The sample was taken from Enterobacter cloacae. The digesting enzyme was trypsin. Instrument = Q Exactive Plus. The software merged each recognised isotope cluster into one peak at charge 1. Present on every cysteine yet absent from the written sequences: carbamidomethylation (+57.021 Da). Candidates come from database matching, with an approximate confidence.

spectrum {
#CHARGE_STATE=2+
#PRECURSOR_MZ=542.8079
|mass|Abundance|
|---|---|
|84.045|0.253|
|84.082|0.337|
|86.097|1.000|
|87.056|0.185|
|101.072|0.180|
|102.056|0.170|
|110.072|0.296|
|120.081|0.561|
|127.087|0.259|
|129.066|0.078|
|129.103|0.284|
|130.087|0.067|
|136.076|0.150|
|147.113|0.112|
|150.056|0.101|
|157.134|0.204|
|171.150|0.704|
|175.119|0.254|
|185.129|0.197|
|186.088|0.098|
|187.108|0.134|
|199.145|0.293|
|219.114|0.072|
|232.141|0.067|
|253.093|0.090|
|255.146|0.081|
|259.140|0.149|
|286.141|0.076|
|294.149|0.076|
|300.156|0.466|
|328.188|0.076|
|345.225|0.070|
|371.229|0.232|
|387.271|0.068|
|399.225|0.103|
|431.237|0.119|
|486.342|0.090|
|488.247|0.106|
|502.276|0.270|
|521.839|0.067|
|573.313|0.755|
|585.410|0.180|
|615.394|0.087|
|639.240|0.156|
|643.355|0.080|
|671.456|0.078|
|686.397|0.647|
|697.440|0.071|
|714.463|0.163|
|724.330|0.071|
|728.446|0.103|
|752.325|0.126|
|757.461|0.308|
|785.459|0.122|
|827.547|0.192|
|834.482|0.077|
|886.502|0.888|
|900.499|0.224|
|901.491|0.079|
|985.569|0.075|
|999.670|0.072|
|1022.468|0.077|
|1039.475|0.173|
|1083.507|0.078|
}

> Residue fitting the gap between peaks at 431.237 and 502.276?
Measured gap 71.039 versus residue mass 71.037: a match to alanine (A).

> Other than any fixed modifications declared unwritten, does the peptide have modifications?
No, there is none to report.

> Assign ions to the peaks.
y1	175.119
y4	431.237
y5	502.276
y6	573.313
y7	686.397
y8	785.459
y9	900.499
b2	185.129
b3	300.156
b4	399.225
a2	157.134
a4	371.229
int. ADV	286.141
int. DVL	328.188
imm. L/I	86.097
imm. N	87.056

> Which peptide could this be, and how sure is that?
LADVLAAANAR, probability 0.99

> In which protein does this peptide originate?
Large ribosomal subunit protein bL9 (rplI, A0A156EB82), residues 58 to 68.